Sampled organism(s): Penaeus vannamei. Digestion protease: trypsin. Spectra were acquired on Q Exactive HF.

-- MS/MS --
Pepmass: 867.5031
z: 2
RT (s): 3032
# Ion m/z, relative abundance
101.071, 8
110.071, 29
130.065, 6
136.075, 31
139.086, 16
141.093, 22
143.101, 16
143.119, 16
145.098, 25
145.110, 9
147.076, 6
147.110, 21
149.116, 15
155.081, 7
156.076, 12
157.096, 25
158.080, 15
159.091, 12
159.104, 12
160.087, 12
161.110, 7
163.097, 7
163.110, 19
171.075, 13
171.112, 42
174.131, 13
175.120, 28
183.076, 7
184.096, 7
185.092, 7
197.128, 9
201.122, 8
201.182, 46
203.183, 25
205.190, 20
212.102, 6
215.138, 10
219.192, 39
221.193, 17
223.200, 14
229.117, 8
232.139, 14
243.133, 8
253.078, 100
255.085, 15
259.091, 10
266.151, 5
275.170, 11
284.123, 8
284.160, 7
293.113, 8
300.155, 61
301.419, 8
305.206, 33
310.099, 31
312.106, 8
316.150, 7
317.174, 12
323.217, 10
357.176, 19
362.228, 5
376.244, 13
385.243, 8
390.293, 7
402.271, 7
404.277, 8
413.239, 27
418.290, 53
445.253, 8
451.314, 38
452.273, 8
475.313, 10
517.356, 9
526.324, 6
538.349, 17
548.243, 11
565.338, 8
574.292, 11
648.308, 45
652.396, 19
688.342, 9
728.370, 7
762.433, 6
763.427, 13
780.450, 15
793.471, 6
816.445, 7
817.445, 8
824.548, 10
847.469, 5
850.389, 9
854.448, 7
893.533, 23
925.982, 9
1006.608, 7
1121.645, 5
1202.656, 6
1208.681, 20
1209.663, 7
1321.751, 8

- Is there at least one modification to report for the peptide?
  Yes, the following: an iTRAQ 8-plex tag on K13.

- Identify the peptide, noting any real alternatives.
  AVEILSDIIQNSK[iTRAQ8plex], very high

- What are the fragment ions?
  101.071 immonium Q; 143.119 a2; 171.112 b2; 300.155 b3; 316.150 LSD internal; 385.243 a4; 413.239 b4; 451.314 y1; 526.324 b5; 538.349 y2; 652.396 y3; 728.370 b7; 762.433 y4-H2O; 763.427 y4-NH3; 780.450 y4; 893.533 y5; 1006.608 y6; 1121.645 y7; 1208.681 y8; 1321.751 y9

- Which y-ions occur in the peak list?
  y1, y2, y3, y4, y5, y6, y7, y8 and y9.

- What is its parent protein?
  Mitochondrial-processing peptidase subunit beta (C7M84_006669, A0A3R7STU0), residues 141 to 153.